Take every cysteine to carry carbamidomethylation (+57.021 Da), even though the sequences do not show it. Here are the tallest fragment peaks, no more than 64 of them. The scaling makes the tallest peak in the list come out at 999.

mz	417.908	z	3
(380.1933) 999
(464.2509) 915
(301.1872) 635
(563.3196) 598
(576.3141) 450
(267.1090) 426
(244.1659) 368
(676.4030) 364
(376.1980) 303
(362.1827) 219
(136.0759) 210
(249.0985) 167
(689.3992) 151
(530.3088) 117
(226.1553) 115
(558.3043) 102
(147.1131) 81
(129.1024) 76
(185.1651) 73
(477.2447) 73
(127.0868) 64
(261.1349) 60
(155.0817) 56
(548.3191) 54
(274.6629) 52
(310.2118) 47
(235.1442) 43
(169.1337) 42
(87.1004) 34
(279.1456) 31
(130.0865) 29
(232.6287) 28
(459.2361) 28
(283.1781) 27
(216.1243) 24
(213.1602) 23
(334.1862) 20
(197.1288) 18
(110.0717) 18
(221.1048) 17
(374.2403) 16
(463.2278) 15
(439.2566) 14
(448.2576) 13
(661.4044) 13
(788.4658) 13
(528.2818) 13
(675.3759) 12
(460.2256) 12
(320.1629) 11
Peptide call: EHIPVLVYGPK, 99%
PTMs: none
Calculated mass: 1250.7023 Da
Matched intensity: 89%
Bonds covered: 9 of 10
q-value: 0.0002
Measured neutral mass: 1250.702 Da
Order not fixed by the main ion series: E1-H2
Fragment assignments:
380.19 → b3
464.25 → y4
301.19 → y3
563.32 → y5
576.31 → b5
267.11 → b2
244.17 → y2
676.40 → y6
362.18 → b3-H2O
136.08 → imm. Y
249.10 → b2-H2O
689.40 → b6
226.16 → y2-H2O
558.30 → b5-H2O
147.11 → y1
129.10 → y1-H2O
185.17 → int VL-CO
477.24 → b4
127.09 → int GP-CO
155.08 → int GP
548.32 → a5
310.21 → int IPV
169.13 → int PV-CO
130.09 → y1-NH3
232.63 → y4^2
459.24 → b4-H2O
283.18 → y3-H2O
213.16 → int VL
197.13 → int PV
110.07 → imm. H
661.40 → a6
788.47 → b7
320.16 → int VYG

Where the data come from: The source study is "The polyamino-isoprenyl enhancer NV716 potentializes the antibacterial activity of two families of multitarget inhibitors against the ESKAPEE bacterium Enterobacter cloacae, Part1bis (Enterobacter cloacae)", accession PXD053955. Organism of origin: Enterobacter cloacae. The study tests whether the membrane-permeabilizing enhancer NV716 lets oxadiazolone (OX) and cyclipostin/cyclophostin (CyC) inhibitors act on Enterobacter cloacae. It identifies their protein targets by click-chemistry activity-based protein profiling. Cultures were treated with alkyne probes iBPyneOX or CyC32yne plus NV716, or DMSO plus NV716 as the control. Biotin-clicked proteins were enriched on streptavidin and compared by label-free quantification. Proteins were cut into peptides with trypsin. Tandem mass spectra were obtained on Q Exactive Plus. Charge deconvolution was applied to those fragments whose charge was readable.